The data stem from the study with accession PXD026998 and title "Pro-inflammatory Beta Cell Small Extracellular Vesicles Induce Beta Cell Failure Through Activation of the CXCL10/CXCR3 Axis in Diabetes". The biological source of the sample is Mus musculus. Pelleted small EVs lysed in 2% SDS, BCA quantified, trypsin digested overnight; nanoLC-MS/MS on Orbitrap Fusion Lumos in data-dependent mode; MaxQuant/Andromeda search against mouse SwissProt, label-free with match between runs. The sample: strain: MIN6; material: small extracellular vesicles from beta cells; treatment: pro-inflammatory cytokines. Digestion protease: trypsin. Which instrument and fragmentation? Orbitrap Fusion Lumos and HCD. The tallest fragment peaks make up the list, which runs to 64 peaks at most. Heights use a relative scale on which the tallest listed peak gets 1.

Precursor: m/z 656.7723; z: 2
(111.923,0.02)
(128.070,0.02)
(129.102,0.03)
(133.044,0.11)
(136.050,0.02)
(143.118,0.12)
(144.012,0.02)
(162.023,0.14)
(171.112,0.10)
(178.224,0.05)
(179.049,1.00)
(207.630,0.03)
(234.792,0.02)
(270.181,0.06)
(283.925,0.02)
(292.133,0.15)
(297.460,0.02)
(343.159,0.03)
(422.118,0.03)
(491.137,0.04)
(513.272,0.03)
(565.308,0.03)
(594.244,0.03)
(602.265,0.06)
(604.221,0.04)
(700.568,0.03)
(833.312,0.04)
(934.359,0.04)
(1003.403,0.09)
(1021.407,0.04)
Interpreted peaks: 179.05 y1 +C[Carbamidomethyl], 292.13 y2 +I, 171.11 b2 +GI, 270.18 b3 +V, 513.27 b5 +DQ, 833.31 b7 +C[Carbamidomethyl]C[Carbamidomethyl], 934.36 b8 +T, 1021.41 b9 +S, 1003.40 b9-H2O, 143.12 a2, 343.16 internal VDQ, 422.12 internal C[Carbamidomethyl]C[Carbamidomethyl]T, 133.04 immonium C(cam)
Leading candidate: GIVDQC[Carbamidomethyl]C[Carbamidomethyl]TSIC[Carbamidomethyl]
Confidence in the match: 0.99
Alternatives: none
Mods: carbamidomethylation on C6, carbamidomethylation on C7 and carbamidomethylation on C11; Elemental formula: C50H85N15O20S3; Monoisotopic mass: 1311.5257 Da; Error: +3.3 ppm; Matched intensity: 74%; Backbone bonds with an ion: 7 of 10; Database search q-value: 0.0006; Precursor neutral mass: 1311.530 Da; Specificity: one end was not made by the enzyme; Stretches of unproven order: G1-I2, D4-Q5